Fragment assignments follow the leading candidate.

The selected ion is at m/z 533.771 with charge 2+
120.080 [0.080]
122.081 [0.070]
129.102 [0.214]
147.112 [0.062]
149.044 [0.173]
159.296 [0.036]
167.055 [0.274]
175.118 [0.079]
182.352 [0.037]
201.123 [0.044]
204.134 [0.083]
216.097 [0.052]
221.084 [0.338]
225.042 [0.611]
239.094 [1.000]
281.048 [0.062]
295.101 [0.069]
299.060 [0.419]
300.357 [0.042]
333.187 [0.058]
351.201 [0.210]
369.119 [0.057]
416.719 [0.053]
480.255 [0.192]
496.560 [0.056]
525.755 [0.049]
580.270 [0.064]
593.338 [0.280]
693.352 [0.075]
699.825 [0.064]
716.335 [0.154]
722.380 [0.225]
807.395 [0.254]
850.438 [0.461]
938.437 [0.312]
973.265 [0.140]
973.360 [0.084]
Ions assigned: y1 +K at 147.112; y2 +G at 204.134; y3 +F at 351.201; y5 +ND at 580.270; y6 +L at 693.352; y7 +N at 807.395; y8 +M at 938.437; b6 at 716.335; y1-H2O at 129.102; imm F at 120.080
Sequence: KMNLNDFGK
Confidence: near certain, 99%
Not ruled out: n/a
Mods: none | Calculated mass: 1065.5277 Da | Explained intensity: 23% | Backbone bonds with an ion: 7 of 8 | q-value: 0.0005 | Protein match: Vacuolar protein sorting 35 (SS50377_10516, V6LYG7) | Residues: 438-446 | Species: Spironucleus salmonicida

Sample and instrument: Species sampled: Spironucleus salmonicida. Sample details: extract: native anti-HA co-immunoprecipitation eluate. The protein sample was treated with trypsin for digestion. What were the spectra measured on? Orbitrap Fusion Lumos.